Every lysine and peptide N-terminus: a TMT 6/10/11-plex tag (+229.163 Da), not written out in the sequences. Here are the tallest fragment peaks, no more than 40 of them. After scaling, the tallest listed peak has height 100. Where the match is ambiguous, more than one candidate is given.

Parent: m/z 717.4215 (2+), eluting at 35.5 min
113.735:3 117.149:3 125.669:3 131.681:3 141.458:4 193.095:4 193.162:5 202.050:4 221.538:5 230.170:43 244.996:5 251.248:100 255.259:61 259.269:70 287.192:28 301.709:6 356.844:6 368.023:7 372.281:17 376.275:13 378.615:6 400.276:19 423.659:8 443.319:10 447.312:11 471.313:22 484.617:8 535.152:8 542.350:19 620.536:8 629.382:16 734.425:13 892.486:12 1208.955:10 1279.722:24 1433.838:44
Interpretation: GLAASAGETAK - 0.99
Modifications: only the fixed ones | Formula: C56[13C]8H110N14[15N]2O20 | Mass error: -0.5 ppm | Share of listed intensity explained: 43% | Backbone bonds with an ion: 8 of 10 | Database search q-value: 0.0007 | Stretches of unproven order: G7-T9
Peaks accounted for: parent = 1433.838; tag ion = 230.170; b(1) = 287.192; b(3) = 471.313; b(2) = 400.276; b(4) = 542.350; a(2) = 372.281; b(5) = 629.382; y(5) = 734.425; y(1) = 376.275; y(7) = 892.486; y(2) = 447.312; a(3) = 443.319

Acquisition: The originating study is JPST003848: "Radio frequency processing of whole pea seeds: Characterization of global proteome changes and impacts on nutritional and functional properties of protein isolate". Sample from Lathyrus oleraceus subsp. oleraceus. Sample details: material: seed protein isolate. Proteins were proteolysed with trypsin. What were the spectra measured on? Q Exactive.